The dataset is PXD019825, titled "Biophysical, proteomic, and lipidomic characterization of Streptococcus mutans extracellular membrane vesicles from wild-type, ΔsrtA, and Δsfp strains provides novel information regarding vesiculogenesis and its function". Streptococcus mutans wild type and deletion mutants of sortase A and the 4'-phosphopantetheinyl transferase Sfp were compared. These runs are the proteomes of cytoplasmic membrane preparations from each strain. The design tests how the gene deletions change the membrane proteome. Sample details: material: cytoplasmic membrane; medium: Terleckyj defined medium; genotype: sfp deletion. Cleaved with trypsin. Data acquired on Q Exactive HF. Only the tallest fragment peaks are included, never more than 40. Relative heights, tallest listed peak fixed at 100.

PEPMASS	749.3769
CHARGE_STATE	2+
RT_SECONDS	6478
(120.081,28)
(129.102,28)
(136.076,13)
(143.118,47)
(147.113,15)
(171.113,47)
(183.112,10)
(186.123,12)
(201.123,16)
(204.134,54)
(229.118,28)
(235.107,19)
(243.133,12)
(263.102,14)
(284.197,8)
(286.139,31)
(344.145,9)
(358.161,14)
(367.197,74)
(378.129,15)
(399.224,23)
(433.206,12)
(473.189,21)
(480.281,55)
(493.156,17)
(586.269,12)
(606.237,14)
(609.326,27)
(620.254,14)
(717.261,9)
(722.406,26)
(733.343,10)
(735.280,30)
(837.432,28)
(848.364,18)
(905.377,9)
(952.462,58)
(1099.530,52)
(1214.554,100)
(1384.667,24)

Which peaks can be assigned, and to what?
147.113  y1
204.134  y2
367.197  y3
480.281  y4
609.326  y5
722.406  y6
837.432  y7
952.462  y8
1099.530  y9
1214.554  y10
1384.667  y12
171.113  b2
284.197  b3
399.224  b4
129.102  y1-H2O
186.123  y2-H2O
143.118  a2
201.123  internal ID-CO
229.118  internal ID
235.107  internal DF-CO
243.133  internal LE
263.102  internal DF
286.139  internal GID
344.145  internal DDL
358.161  internal DLE
378.129  internal DFD
433.206  internal GIDF
473.189  internal DDLE
493.156  internal DFDD
120.081  Imm-F
136.076  Imm-Y

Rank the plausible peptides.
LGIDFDDLELYGK
Confidence in the match: confident, 99%

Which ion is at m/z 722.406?
It is y6 at m/z 722.406: the last 6 residues (LELYGK), charge 1+.